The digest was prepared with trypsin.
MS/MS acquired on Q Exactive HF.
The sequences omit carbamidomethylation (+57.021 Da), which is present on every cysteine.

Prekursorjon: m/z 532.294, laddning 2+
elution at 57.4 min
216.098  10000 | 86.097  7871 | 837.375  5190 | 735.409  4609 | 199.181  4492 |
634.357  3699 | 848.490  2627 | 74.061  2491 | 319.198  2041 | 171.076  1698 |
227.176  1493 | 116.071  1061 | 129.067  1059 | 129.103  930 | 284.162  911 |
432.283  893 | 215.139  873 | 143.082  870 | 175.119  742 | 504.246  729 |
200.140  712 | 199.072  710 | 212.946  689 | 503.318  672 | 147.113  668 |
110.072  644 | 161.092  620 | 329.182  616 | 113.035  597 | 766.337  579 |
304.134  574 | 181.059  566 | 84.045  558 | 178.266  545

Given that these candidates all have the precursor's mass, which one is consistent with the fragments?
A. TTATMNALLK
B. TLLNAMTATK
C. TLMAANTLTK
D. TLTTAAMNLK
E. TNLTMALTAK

Select E (TNLTMALTAK). Ion types: b and y; matched: 1 for A, 3 for B, 2 for C, 2 for D and 9 for E.

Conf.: 0.99
Peak labels:
ion	m/z
a1	74.061
imm(L/I)	86.097
y1-H2O	129.103
y1	147.113
b2-NH3	199.072
y2-H2O	200.140
LT internal	215.139
b2	216.098
TMA internal	304.134
y3	319.198
b3	329.182
y4	432.283
y5	503.318
y6	634.357
y7	735.409
y8	848.490